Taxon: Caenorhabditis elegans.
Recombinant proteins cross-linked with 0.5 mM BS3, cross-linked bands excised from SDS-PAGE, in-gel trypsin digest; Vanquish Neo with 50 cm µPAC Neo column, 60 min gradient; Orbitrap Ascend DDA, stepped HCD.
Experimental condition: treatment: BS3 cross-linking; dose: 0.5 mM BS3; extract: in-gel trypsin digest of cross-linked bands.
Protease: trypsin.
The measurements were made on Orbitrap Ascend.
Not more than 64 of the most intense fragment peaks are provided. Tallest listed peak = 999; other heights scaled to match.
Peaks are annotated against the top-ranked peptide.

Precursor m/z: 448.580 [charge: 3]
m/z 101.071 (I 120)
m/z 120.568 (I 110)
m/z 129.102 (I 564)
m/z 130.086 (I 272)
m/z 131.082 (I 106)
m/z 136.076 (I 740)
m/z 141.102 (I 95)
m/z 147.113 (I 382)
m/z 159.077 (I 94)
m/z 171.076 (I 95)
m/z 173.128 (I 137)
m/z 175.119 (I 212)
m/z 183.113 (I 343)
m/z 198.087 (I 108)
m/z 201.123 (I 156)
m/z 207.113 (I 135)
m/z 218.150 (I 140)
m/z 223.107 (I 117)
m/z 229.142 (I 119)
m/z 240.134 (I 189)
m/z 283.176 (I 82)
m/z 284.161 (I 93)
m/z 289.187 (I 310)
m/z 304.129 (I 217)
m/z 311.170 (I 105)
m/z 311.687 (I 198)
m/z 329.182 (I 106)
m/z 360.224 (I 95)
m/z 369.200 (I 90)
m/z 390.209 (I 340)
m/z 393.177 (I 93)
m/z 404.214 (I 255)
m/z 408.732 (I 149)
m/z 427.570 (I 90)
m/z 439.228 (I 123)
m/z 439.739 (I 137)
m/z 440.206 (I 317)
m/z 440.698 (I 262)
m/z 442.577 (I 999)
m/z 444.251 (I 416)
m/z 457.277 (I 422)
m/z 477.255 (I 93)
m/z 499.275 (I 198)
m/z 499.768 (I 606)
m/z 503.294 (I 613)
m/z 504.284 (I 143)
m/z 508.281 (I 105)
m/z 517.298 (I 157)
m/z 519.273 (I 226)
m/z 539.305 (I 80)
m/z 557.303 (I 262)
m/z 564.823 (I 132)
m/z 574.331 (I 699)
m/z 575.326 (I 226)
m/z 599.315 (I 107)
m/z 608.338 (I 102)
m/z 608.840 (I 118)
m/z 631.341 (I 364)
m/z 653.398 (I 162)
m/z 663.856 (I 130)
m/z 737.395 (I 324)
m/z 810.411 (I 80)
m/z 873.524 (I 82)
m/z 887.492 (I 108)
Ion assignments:
| m/z | ion |
|---|---|
| 442.577 | precursor-H2O^3 |
| 499.768 | y9-NH3^2 |
| 129.102 | y1-H2O |
| 444.251 | y8^2 |
| 147.113 | y1 |
| 631.341 | y6 |
| 289.187 | y3 |
| 130.086 | y1-NH3 |
| 404.214 | y4 |
| 519.273 | b9-H2O^2 |
| 499.275 | y9-H2O^2 |
| 517.298 | y5 |
| 201.123 | y2-NH3 |
| 408.732 | y7^2 |
| 218.150 | y2 |
| 564.823 | y10^2 |
| 439.228 | b4-H2O |
| 101.071 | a1 |
| 608.840 | y11^2 13C |
| 887.492 | y8 |
| 198.087 | b2-H2O |
| 599.315 | b11^2 |
| 329.182 | b3 |
| 311.170 | b3-H2O |
| 508.281 | y9^2 |
| 608.338 | y11^2 |
| 810.411 | b7-NH3 |
Ranking:
1. QSIQAK[Carbamidomethyl]NLDAAK, fairly high
Formula: C56H98N18O20
Calculated monoisotopic mass: 1342.7205 Da
Matched intensity: 46%
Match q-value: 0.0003
Observed mass: 1342.718 Da
Residues whose order the peaks leave open: none